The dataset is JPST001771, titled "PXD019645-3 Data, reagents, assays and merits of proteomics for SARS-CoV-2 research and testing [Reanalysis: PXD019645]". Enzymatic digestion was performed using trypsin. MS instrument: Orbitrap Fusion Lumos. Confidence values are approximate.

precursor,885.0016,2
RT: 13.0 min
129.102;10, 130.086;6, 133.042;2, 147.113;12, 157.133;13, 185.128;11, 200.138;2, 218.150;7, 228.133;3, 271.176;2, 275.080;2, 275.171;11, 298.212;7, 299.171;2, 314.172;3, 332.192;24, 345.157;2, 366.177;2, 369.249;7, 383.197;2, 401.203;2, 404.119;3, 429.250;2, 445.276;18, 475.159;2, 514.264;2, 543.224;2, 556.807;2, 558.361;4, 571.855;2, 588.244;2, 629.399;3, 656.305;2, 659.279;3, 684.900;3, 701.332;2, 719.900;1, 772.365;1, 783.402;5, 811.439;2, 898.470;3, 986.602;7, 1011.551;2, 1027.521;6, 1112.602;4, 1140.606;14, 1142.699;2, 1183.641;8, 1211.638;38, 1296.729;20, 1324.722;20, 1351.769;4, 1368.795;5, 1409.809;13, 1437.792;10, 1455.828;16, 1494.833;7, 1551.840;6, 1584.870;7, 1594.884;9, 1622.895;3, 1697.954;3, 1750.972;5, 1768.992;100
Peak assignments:
y(1) +K 147.113
y(2) +A 218.150
y(3) +G 275.171
y(4) +G 332.192
y(5) +L 445.276
y(6) +I 558.361
y(7) +A 629.399
y(10) +PFL 986.602
y(11) +R 1142.699
y(11)++ 571.855
y(13) +PE 1368.795
y(13)++ 684.900
y(14) +S 1455.828
y(15) +E 1584.870
y(16) +L 1697.954
b(2) +AL 185.128
b(3) +E 314.172
b(4) +S 401.203
b(7) +PER 783.402
b(9) +PF 1027.521
b(9)++ 514.264
b(10) +L 1140.606
b(11) +A 1211.638
b(12) +I 1324.722
b(14) +LG 1494.833
b(15) +G 1551.840
b(16) +A 1622.895
y(1)-H2O 129.102
y(1)-NH3 130.086
y(2)-H2O 200.138
y(13)-NH3 1351.769
y(14)-NH3++ 719.900
a(2) 157.133
a(10) 1112.602
a(11) 1183.641
a(12) 1296.729
a(16) 1594.884
prec 1768.992
internal LGG 228.133
internal LAI 298.212
internal LGGA 299.171
internal PFLA 429.250
Rank 1: ALESPERPFLAILGGAK, 99%
Calculated monoisotopic mass: 1767.9883 Da
Error: +0.2 ppm
Explained intensity: 85%
Backbone bonds with an ion: 14 of 16
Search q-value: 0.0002
Measured neutral mass: 1767.989 Da